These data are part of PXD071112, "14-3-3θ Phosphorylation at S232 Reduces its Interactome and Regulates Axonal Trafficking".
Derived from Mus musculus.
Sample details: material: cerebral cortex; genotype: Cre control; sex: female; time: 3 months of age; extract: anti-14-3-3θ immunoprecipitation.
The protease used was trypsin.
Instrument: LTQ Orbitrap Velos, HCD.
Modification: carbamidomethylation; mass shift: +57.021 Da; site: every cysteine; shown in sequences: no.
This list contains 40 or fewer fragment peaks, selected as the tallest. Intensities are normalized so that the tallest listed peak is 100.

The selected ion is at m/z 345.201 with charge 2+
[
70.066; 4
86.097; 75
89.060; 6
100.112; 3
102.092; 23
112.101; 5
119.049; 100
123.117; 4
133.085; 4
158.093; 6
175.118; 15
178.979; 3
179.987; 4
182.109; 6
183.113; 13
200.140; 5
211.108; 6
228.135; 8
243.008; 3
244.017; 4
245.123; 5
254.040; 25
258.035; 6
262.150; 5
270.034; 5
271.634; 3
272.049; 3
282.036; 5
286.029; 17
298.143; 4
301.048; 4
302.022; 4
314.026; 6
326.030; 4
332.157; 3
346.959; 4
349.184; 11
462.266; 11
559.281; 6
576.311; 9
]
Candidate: IGGISSR
Confidence: 50%
Next best: LGGLSSR - 50%
Precursor neutral mass: 688.387 Da
Peaks accounted for for the first candidate:
  175.118 y1+
  262.150 y2+
  349.184 y3+
  462.266 y4+
  576.311 y6+
  228.135 b3+
  158.093 y1-NH3+
  245.123 y2-NH3+
  332.157 y3-NH3+
  559.281 y6-NH3+
  200.140 a3+
  86.097 immonium L/I